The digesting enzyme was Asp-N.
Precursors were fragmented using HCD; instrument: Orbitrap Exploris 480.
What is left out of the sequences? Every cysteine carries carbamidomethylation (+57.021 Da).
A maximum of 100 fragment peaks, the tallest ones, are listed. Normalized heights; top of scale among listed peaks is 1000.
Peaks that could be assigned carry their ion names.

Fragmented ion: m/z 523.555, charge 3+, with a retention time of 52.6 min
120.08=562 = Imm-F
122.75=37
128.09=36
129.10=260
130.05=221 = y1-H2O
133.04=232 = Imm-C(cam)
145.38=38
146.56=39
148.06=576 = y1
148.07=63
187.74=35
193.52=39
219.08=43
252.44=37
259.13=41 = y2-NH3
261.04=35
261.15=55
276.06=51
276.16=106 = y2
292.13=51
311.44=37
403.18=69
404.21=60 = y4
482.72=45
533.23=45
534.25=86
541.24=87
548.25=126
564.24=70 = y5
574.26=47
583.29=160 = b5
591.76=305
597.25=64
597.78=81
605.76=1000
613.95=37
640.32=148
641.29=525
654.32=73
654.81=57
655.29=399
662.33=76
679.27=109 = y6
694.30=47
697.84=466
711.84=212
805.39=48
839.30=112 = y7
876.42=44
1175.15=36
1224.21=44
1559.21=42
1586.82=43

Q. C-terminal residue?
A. Glutamate [E].

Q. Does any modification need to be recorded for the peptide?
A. None to report.

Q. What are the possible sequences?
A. {"KYGSFFCDCGAKE": 0.99}

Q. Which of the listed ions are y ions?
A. y1, y2, y4, y5, y6 and y7.

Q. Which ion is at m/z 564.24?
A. For m/z 564.24, the assignment is y5: the last 5 residues (CGAKE), charge 1+.

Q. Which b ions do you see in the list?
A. b5.